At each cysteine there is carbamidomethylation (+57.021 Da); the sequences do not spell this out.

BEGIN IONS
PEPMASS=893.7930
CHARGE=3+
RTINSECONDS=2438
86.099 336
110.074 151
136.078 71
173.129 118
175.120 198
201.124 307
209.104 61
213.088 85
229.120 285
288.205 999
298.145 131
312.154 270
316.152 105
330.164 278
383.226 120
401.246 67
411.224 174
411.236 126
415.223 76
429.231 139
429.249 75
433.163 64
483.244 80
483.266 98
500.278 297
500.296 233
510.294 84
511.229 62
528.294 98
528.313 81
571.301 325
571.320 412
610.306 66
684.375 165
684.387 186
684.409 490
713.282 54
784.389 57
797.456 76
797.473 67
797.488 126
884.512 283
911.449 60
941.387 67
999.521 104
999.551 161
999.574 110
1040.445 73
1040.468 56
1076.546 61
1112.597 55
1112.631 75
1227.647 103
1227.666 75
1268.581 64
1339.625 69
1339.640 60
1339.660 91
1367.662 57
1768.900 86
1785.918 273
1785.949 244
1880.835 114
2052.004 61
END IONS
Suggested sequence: LDTVVVSSQHASDIDLDSLLAPDIR
Assignment confidence: 99%
PTMs: none
Elemental formula: C115H191N31O42
Matched intensity: 58%
Observed mass: 2678.357 Da
Order taken from the database: L1-D2, V6-D13, P22-D23
Assignments: 86.099 is L/I immonium; 110.074 is H immonium; 175.120 is y_1; 201.124 is a_2; 209.104 is internal HA; 213.088 is internal PD; 229.120 is b_2; 288.205 is y_2; 312.154 is b_3-H2O; 316.152 is internal DTV; 330.164 is b_3; 411.224 is b_4-H2O; 429.231 is b_4; 500.278 is y_4; 510.294 is b_5-H2O; 528.294 is b_5; 571.320 is y_5; 684.409 is y_6; 784.389 is b_15++; 797.488 is y_7; 884.512 is y_8; 999.551 is y_9; 1076.546 is y_20++; 1112.631 is y_10; 1227.666 is y_11; 1339.640 is b_13

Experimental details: The sample originates from Streptomyces globisporus. Recorded for this sample: material: mycelium; setting: rhizosphere isolate of wild medicinal plants; medium: ISP-4 broth; time: 3 days growth; extract: intracellular proteins, tryptic digest. The proteins had been digested by trypsin. Recorded on TripleTOF 5600.